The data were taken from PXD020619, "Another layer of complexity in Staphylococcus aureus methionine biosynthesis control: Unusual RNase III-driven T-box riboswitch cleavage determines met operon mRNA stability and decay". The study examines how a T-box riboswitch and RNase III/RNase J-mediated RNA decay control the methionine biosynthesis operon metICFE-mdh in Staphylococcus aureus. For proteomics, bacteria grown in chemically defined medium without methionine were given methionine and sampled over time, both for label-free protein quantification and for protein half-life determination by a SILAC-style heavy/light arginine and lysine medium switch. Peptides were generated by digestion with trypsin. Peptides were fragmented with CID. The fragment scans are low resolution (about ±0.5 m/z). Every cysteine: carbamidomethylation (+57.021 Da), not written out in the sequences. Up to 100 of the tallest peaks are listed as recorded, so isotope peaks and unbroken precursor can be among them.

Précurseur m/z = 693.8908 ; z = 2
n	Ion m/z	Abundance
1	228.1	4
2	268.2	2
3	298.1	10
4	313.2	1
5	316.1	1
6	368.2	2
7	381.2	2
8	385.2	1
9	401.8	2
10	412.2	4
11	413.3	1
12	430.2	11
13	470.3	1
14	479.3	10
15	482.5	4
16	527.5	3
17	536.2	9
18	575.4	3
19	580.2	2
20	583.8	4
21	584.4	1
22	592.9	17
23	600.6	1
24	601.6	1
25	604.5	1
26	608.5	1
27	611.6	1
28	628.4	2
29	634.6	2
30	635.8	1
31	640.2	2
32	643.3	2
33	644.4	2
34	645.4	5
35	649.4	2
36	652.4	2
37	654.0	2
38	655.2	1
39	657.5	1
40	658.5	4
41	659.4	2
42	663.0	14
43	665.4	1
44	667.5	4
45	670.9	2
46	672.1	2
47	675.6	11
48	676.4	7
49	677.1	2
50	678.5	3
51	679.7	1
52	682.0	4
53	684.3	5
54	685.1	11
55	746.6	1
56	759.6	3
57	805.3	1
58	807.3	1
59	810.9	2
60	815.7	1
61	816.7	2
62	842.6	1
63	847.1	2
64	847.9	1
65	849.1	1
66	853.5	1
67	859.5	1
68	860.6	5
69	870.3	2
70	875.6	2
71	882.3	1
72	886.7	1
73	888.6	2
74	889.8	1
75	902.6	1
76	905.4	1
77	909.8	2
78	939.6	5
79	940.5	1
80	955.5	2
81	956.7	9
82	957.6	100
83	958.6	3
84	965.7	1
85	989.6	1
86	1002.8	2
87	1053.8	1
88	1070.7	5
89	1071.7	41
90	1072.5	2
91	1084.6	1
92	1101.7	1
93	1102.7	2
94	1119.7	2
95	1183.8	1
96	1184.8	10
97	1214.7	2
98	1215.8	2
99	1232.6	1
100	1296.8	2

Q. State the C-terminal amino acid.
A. Residue: lysine (K).

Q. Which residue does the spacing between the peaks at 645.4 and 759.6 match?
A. The residue mass of asparagine (N) is 114.0, which matches the gap of 114.2.

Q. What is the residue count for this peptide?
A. The peptide has 12 residues.

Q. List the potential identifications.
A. TTINPTNYTLLK[Label:13C(6)15N(2)] (prob. 99%)

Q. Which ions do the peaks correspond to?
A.
mz,ion
412.2,b4-H2O
430.2,b4
479.3,y8²⁺
482.5,y4
536.2,y9²⁺
592.9,y10²⁺
645.4,y5
685.1,precursor-H2O²⁺
759.6,y6
860.6,y7
939.6,y8-H2O
940.5,y8-H2O+i
957.6,y8
958.6,y8+i
1071.7,y9
1072.5,y9+i
1184.8,y10

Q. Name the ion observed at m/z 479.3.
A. Ion: y8²⁺. m/z: 479.3. Corresponds to the last 8 residues (PTNYTLLK), charge 2+.